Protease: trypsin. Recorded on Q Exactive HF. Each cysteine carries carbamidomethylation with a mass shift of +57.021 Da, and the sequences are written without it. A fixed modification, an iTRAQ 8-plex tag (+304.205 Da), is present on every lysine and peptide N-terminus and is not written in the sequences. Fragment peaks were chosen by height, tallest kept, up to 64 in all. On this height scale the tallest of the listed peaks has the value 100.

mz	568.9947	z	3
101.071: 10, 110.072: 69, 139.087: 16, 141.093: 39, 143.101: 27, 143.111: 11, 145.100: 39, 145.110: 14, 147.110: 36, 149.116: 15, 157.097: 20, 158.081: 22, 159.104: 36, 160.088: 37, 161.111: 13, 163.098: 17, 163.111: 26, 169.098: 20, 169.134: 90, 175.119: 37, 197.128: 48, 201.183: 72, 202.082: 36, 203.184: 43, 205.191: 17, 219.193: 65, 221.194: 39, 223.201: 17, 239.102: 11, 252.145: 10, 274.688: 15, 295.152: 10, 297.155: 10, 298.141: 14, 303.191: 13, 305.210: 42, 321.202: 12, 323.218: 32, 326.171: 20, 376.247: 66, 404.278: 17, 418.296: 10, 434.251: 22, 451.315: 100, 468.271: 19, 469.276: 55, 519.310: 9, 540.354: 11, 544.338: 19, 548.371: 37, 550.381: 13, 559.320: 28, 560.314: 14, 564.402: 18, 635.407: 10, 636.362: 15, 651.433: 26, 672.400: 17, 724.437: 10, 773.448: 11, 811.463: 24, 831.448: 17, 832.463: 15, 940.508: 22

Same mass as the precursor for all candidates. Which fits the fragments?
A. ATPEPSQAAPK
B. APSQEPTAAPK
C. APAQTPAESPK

Which one? C, APAQTPAESPK.

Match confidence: confident
What each peak is: 451.315: y1, 548.371: y2, 274.688: y2^2, 635.407: y3, 376.247: b1, 544.338: b3, 672.400: b4, 773.448: b5, 101.071: imm. Q, 305.210: whole tag